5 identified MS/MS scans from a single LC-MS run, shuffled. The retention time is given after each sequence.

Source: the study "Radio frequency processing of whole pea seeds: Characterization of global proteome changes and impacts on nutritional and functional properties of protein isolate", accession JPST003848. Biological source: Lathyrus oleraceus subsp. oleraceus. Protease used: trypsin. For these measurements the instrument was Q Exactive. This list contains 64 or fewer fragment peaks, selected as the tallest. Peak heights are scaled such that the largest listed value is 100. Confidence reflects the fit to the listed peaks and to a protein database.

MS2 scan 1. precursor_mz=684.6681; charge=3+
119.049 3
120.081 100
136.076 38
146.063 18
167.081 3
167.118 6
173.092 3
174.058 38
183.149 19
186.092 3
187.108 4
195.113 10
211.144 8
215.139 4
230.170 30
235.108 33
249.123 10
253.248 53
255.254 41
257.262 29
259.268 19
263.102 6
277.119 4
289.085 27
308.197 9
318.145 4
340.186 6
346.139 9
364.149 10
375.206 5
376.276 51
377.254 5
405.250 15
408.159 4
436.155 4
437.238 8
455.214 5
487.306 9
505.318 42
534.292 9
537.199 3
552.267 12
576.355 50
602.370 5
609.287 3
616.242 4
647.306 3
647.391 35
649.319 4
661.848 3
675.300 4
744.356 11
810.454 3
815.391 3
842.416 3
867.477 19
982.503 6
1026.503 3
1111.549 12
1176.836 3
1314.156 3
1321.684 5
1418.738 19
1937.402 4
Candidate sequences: {"(ac)-MDFTPPPIEDGYAAEK(tmt)": "secure, 99%"}
Peaks accounted for: {"120.081": "Imm-F", "136.076": "Imm-Y", "146.063": "a1", "167.118": "PP-CO internal", "174.058": "b1", "183.149": "PI-CO internal", "195.113": "PP internal", "211.144": "PI internal", "230.170": "whole tag", "235.108": "YA internal", "249.123": "FT internal", "263.102": "DF internal", "289.085": "b2", "308.197": "PPI internal", "340.186": "PIE internal", "346.139": "DFT-H2O internal", "364.149": "DFT internal", "376.276": "y1", "405.250": "PPPI internal", "408.159": "a3", "436.155": "b3", "437.238": "PPIE internal", "455.214": "PIED internal", "487.306": "y2-H2O", "505.318": "y2", "534.292": "PPPIE internal", "537.199": "b4", "552.267": "PPIED internal", "576.355": "y3", "609.287": "PPIEDG internal", "616.242": "b5-H2O", "647.391": "y4", "649.319": "PPPIED internal", "675.300": "PIEDGY internal", "810.454": "y5", "867.477": "y6", "982.503": "y7", "1111.549": "y8", "1321.684": "y10", "1418.738": "y11"}
Recorded at 79.5 min

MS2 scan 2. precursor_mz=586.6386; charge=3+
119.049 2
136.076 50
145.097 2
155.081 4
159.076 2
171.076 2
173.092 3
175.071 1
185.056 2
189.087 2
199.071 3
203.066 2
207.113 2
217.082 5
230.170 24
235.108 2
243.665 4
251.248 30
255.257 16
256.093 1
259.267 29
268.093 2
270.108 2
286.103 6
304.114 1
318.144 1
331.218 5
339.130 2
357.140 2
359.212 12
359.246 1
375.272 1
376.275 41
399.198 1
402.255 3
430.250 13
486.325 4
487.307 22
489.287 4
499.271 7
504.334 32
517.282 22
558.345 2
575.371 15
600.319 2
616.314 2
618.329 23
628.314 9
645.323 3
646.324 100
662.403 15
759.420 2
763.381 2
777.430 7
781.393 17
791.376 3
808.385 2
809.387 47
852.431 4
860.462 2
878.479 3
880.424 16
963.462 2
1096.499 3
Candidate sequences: {"(tmt)-EASEYATDSAQK(tmt)": "secure, 99%"}
Peaks accounted for: {"136.076": "Imm-Y", "145.097": "AT-CO internal", "155.081": "AT-H2O internal", "159.076": "AS internal", "173.092": "AT internal", "175.071": "DS-CO internal", "185.056": "DS-H2O internal", "189.087": "SE-CO internal", "199.071": "SE-H2O internal", "203.066": "DS internal", "207.113": "YA-CO internal", "217.082": "SE internal", "230.170": "whole tag", "235.108": "YA internal", "286.103": "TDS-H2O internal", "304.114": "TDS internal", "331.218": "a1", "359.212": "b1", "359.246": "y1-NH3", "376.275": "y1", "402.255": "a2", "430.250": "b2", "486.325": "y2-H2O", "487.307": "y2-NH3", "489.287": "a3", "499.271": "b3-H2O", "504.334": "y2", "517.282": "b3", "558.345": "y3-NH3", "575.371": "y3", "618.329": "a4", "628.314": "b4-H2O", "646.324": "b4", "662.403": "y4", "759.420": "y5-H2O", "777.430": "y5", "781.393": "a5", "791.376": "b5-H2O", "809.387": "b5", "852.431": "a6", "860.462": "y6-H2O", "878.479": "y6", "880.424": "b6", "963.462": "b7-H2O", "1096.499": "b8"}
Recorded at 32.8 min

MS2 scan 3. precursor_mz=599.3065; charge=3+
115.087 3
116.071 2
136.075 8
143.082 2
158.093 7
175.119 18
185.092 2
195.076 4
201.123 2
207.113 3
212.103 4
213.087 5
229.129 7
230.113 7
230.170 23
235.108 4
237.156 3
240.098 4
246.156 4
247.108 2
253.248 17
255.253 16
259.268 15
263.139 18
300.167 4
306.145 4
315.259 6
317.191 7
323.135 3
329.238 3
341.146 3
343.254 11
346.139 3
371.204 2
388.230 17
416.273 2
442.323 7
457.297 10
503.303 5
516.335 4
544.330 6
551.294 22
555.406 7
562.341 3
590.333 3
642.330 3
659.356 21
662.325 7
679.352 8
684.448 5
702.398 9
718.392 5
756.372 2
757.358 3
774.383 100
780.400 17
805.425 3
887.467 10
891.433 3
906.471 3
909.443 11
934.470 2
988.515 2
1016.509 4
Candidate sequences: {"(tmt)-LNSDDIETQYAAAR": "secure, 99%"}
Peaks accounted for: {"115.087": "AA-CO internal", "136.075": "Imm-Y", "143.082": "AA internal", "158.093": "y1-NH3", "175.119": "y1", "207.113": "YA-CO internal", "212.103": "TQ-H2O internal", "229.129": "y2-NH3", "230.113": "TQ internal", "230.170": "whole tag", "235.108": "YA internal", "246.156": "y2", "300.167": "y3-NH3", "306.145": "YAA internal", "315.259": "a1", "317.191": "y3", "343.254": "b1", "371.204": "y4-NH3", "388.230": "y4", "457.297": "b2", "516.335": "a3", "544.330": "b3", "551.294": "y5", "642.330": "b4-NH3", "659.356": "b4", "662.325": "y6-NH3", "679.352": "y6", "756.372": "b5-H2O", "757.358": "b5-NH3", "774.383": "b5", "780.400": "y7", "887.467": "b6", "891.433": "y8-H2O", "909.443": "y8", "988.515": "a7", "1016.509": "b7"}
Recorded at 46.4 min

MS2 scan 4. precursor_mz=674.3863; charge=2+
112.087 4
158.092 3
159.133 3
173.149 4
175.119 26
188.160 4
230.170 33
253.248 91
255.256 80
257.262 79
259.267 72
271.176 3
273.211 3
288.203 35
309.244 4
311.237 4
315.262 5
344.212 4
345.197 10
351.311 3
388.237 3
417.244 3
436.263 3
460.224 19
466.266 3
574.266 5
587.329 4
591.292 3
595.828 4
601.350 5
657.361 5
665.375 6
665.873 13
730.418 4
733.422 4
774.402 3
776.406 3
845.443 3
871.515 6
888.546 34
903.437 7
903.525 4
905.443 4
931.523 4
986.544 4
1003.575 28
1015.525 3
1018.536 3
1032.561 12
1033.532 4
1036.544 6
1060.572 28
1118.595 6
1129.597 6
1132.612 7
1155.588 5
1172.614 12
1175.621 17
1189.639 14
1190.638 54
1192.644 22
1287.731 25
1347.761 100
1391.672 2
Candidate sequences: {"(tmt)-DDNK(tmt)ELR": "secure, 99%"}
Peaks accounted for: {"112.087": "Imm-R-NH3", "158.092": "y1-NH3", "175.119": "y1", "230.170": "whole tag", "271.176": "y2-NH3", "288.203": "y2", "345.197": "b1", "417.244": "y3", "436.263": "y5-NH3 2+", "460.224": "b2", "466.266": "b4 2+", "574.266": "b3", "587.329": "b6 2+", "601.350": "NK(tmt)E internal", "665.375": "p-H2O 2+", "665.873": "p-NH3 2+", "871.515": "y5-NH3", "888.546": "y5", "903.525": "a4", "931.523": "b4", "986.544": "y6-NH3", "1003.575": "y6", "1060.572": "b5", "1347.761": "p"}
Recorded at 22.2 min

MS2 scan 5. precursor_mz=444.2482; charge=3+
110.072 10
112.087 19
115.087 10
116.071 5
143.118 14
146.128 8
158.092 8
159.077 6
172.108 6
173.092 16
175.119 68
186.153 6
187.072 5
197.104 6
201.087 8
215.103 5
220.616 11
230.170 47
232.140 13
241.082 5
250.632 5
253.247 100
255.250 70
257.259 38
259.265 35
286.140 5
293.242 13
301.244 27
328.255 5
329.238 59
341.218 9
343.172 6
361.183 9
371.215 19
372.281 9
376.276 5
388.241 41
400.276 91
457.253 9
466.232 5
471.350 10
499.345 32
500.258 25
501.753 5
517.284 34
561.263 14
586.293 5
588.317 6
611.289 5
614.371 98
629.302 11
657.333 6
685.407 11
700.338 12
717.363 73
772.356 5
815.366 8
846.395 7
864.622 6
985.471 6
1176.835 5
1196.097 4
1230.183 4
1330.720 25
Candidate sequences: {"(tmt)-VAVDAEEGRR": "secure, 99%"}
Peaks accounted for: {"112.087": "Imm-R-NH3", "158.092": "y1-NH3", "159.077": "DA-CO internal", "173.092": "AE-CO internal", "175.119": "y1", "187.072": "DA internal", "201.087": "AE internal", "215.103": "VD internal", "230.170": "whole tag", "250.632": "y4-NH3 2+", "286.140": "AVD internal", "301.244": "a1", "329.238": "b1", "343.172": "EGR internal", "371.215": "y3-NH3", "372.281": "a2", "388.241": "y3", "400.276": "b2", "466.232": "y8 2+", "471.350": "a3", "499.345": "b3", "500.258": "y4-NH3", "501.753": "y9 2+", "517.284": "y4", "614.371": "b4", "629.302": "y5-NH3", "685.407": "b5", "700.338": "y6-NH3", "717.363": "y6", "815.366": "y7-NH3", "985.471": "y9-NH3", "1330.720": "p"}
Recorded at 22.6 min